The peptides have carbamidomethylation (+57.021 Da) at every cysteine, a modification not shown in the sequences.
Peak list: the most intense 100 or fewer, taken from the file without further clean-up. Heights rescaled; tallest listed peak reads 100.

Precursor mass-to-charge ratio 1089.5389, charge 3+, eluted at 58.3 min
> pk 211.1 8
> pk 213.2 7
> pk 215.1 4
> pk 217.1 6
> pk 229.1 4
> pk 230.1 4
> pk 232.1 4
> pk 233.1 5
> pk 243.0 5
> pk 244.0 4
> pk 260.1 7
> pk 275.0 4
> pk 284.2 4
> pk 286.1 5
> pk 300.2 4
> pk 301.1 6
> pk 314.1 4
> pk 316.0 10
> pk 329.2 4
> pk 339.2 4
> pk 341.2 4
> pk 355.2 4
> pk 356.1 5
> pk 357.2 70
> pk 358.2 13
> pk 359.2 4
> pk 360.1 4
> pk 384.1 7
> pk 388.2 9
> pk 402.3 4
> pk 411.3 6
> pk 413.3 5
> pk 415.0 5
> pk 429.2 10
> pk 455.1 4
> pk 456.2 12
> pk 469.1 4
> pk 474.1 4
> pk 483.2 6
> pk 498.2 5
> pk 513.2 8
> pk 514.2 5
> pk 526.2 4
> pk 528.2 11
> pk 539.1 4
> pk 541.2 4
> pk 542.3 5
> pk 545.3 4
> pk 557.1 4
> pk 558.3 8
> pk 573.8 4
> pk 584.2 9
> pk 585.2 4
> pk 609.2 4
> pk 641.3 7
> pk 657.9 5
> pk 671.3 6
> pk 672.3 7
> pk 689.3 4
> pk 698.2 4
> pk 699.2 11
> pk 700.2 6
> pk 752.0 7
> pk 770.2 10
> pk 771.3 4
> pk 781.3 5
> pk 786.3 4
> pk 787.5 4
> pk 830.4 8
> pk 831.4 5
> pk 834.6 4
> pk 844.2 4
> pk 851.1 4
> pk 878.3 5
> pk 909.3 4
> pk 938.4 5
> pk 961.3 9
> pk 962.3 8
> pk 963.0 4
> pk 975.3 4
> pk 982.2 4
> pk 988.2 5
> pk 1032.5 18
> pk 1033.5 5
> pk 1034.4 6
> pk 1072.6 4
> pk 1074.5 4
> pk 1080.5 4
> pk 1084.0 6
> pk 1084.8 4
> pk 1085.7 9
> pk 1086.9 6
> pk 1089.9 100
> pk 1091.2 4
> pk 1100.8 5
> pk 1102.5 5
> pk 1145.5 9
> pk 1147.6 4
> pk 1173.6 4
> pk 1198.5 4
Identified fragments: y2+ +IK 260.1; y3+ +P 357.2; y4+ +V 456.2; y5+ +G 513.2; y6+ +A 584.2; y7+ +D 699.2; y8+ +M 830.4; y9+ +M 961.3; y10+ +A 1032.5; y11+ +L 1145.5; b2+ +LV 213.2; b3+ +S 300.2; b4+ +E 429.2; b5+ +V 528.2; b6+ +L 641.3; b7+ +E 770.2; b11++ 558.3; b12-H2O+ 1198.5; y3+ isotope 358.2; y6+ isotope 585.2; y7+ isotope 700.2; b7+ isotope 771.3; y8+ isotope 831.4; y10+ isotope 1033.5
Best hit: LVSEVLESNGSTSQASICASTLAMMDAGVPIK
Certainty: confident
Mods: only the fixed ones
Formula: C136H232N36O50S3
Theoretical neutral mass: 3265.5880 Da
Backbone bonds with an ion: 17 of 31
Measured neutral mass: 3265.595 Da
Order taken from the database: L1-V2, S8-S11, T12-T21, I31-K32

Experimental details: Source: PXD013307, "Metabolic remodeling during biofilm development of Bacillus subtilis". Sample organism: Bacillus subtilis subsp. subtilis NCIB 3610 = ATCC 6051 = DSM 10. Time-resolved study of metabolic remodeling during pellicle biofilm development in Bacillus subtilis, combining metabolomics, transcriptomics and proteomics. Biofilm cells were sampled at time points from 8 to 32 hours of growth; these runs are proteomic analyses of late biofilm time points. Experimental condition: strain: NCIB 3610; material: pellicle biofilm cells; time: 32 h. The digesting enzyme was trypsin. MS2 fragmentation method: HCD. Fragment tolerance: 0.5 m/z.